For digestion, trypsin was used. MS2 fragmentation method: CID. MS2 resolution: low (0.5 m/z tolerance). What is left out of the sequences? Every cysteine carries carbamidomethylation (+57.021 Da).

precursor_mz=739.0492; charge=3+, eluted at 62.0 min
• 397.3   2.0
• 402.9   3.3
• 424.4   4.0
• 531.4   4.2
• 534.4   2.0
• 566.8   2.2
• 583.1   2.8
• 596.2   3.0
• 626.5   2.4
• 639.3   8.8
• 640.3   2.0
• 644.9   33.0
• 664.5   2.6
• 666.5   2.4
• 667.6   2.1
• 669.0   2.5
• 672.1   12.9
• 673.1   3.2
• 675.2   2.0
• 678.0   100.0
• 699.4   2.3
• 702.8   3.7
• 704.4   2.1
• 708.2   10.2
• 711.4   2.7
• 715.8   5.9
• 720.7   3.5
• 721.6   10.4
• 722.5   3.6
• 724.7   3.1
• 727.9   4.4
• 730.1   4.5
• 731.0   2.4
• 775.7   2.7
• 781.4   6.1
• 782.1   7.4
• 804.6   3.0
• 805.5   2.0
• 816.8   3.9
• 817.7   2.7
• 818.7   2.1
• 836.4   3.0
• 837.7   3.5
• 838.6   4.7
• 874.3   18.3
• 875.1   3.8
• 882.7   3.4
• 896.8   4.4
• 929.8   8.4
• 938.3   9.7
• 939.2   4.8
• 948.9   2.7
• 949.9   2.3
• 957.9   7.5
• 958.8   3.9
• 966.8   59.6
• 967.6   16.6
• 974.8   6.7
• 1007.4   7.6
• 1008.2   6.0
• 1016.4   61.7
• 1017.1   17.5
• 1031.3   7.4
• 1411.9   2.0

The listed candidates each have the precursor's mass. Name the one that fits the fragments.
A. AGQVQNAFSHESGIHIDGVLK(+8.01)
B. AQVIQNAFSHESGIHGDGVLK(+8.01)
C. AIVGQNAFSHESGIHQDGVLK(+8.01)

Candidate C, AIVGQNAFSHESGIHQDGVLK(+8.01). b and y ions with a match: 8 for A, 10 for B and 20 for C.

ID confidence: 99%
Assignments:
y19+++ 678.0
y19++ 1016.4
y18++ 966.8
y18+++ 644.9
y16++ 874.3
y19-NH3+++ or y19-H2O+++ 672.1
y13++ 708.2
y17++ 938.3
y17-NH3++ 929.8
b20++ 1031.3
y14++ 781.4
y10++ 531.4
y4+ 424.4
y7+ 804.6
y12++ 664.5
b14+ 1411.9
y7+ M+1 805.5